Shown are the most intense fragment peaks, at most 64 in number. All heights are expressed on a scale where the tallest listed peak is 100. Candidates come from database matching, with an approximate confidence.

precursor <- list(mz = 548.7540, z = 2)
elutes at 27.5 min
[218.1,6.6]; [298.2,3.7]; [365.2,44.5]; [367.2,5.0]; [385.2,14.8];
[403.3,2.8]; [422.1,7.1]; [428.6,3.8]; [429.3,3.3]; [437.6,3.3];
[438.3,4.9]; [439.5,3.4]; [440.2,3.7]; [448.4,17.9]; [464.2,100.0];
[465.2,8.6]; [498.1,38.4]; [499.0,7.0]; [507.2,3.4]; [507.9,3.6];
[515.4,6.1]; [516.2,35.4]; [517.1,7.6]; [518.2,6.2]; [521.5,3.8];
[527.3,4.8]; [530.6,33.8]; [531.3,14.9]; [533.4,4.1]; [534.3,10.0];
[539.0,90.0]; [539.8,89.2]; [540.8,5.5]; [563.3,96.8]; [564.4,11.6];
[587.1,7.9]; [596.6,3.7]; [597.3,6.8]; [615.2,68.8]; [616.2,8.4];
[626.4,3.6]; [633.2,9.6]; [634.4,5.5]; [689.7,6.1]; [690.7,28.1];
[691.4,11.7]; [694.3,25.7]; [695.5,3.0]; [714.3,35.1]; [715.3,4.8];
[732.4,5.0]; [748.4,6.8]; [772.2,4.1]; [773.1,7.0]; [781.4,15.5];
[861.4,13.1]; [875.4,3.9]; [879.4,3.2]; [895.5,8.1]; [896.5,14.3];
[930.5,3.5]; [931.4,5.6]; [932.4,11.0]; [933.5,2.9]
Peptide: EADSMVVM[Oxidation]AK, probability 99%
Mods: oxidation on M8; Calculated monoisotopic mass: 1095.4940 Da; Bonds covered: 7 of 9; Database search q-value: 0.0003; Protein's organism: Clostridioides difficile; Measured neutral mass: 1095.493 Da
Annotated peaks: y2 at 218.1, b3-H2O at 298.2, y3 at 365.2, b4-H2O at 385.2, b4 at 403.3, y4 at 464.2, y4 M+1 at 465.2, b5-H2O at 516.2, b5-H2O M+1 at 517.1, b5 at 534.3, y5 at 563.3, y5 M+1 at 564.4, b6-H2O at 615.2, b6-H2O M+1 at 616.2, b6 at 633.2, y6 at 694.3, b7-H2O at 714.3, b7-H2O M+1 at 715.3, b7 at 732.4, y7 at 781.4, b8-H2O at 861.4, y8 at 896.5, b9-H2O at 932.4, b9-H2O M+1 at 933.5

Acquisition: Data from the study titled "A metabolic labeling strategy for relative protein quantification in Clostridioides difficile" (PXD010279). The sample material stems from Clostridioides difficile 630. Conditions of this sample: strain: 630Δerm; material: cells; extract: cytosolic protein fraction; medium: brain heart infusion (BHI) complex medium; time: late exponential phase; internal standard: 15N-labelled cells grown on 15N-CDCM. Digest: trypsin. The spectra come from LTQ Orbitrap Velos, and fragmentation was by CID. Fragment m/z values are accurate only to about 0.5.